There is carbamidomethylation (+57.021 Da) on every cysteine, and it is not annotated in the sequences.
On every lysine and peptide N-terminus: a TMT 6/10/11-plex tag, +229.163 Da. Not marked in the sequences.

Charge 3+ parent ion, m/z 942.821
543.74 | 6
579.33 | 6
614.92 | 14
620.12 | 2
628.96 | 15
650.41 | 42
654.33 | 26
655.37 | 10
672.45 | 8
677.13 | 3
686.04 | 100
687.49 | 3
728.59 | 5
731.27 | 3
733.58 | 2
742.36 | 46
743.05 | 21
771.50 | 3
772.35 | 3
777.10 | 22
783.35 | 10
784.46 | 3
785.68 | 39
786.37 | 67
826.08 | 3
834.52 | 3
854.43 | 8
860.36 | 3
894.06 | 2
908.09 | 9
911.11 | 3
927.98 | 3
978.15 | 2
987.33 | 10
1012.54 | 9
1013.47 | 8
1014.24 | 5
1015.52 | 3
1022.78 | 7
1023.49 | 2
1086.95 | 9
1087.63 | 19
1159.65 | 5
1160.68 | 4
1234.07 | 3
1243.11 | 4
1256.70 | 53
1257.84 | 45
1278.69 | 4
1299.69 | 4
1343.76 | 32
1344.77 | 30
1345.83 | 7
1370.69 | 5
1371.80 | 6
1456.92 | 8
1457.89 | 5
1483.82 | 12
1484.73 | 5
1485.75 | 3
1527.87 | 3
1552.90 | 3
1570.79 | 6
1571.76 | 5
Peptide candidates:
#1 SREEEPEAAAAISPFASAEPLTAPR (0.99)
Share of listed intensity explained: 80%
Cleavages seen: 12 of 24
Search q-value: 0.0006
Organism: Paratrimastix pyriformis
Labelled peaks:
b8²⁺ 579.33
b9²⁺ 614.92
y12²⁺ 628.96
b10²⁺ 650.41
y6 654.33
y6 13C 655.37
y13²⁺ 672.45
b11²⁺ 686.04
b12²⁺ 742.36
b13-H2O²⁺ 777.10
y7 783.35
y7 13C 784.46
b13²⁺ 786.37
b14²⁺ 834.52
y8 854.43
b5 860.36
b15²⁺ 908.09
b17²⁺ 987.33
y10 1012.54
b18²⁺ 1022.78
b19²⁺ 1086.95
y11 1159.65
y11 13C 1160.68
y12 1256.70
y12 13C 1257.84
b10 1299.69
y13 1343.76
y13 13C 1344.77
b11 1370.69
y14 1456.92
y14 13C 1457.89
b12 1483.82
b12 13C 1484.73
y15 1527.87
b13-H2O 1552.90
b13 1570.79
b13 13C 1571.76

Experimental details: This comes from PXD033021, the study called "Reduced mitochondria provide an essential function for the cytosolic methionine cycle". Species: Paratrimastix pyriformis. The enzyme used for digestion was trypsin. Spectra were acquired by CID fragmentation; the instrument was Orbitrap Fusion. Low-resolution MS/MS; allow 0.5 m/z on fragment masses.